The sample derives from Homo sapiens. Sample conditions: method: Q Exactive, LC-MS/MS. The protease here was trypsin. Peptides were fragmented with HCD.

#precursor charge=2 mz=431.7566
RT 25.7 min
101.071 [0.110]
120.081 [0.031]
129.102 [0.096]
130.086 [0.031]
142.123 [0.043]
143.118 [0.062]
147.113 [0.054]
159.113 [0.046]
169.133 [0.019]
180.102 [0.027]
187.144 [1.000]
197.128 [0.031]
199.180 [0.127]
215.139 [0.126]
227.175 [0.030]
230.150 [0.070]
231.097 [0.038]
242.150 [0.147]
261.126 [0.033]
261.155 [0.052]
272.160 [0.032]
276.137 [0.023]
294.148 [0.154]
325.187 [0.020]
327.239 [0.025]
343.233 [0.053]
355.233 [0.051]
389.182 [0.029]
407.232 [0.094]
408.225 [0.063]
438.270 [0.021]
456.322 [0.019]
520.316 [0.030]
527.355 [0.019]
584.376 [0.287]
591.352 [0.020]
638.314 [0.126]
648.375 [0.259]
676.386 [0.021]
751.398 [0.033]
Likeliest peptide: TLGAIIM[+15.9949]K, 0.99
Modifications: oxidation on M7; Formula: C38H71N9O11S; Precursor error: -0.8 ppm; Matched intensity: 79%; Species: Homo sapiens; Neutral mass: 861.499 Da; Residues whose order the peaks leave open: T1-L2
Explained peaks: 187.144 -> a2 | 584.376 -> y6-CH4SO | 648.375 -> y6 | 294.148 -> y2 | 242.150 -> internal LGA | 199.180 -> internal II-CO | 215.139 -> b2 | 129.102 -> y1-H2O | 407.232 -> y3 | 230.150 -> y2-CH4SO | 147.113 -> y1 | 343.233 -> y3-CH4SO | 355.233 -> internal LGAI | 261.126 -> internal IM[+15.9949] | 272.160 -> b3 | 130.086 -> y1-NH3 | 197.128 -> b2-H2O | 520.316 -> y4 | 227.175 -> internal II | 276.137 -> y2-H2O | 438.270 -> b5-H2O | 591.352 -> y5 | 325.187 -> b4-H2O | 527.355 -> y5-CH4SO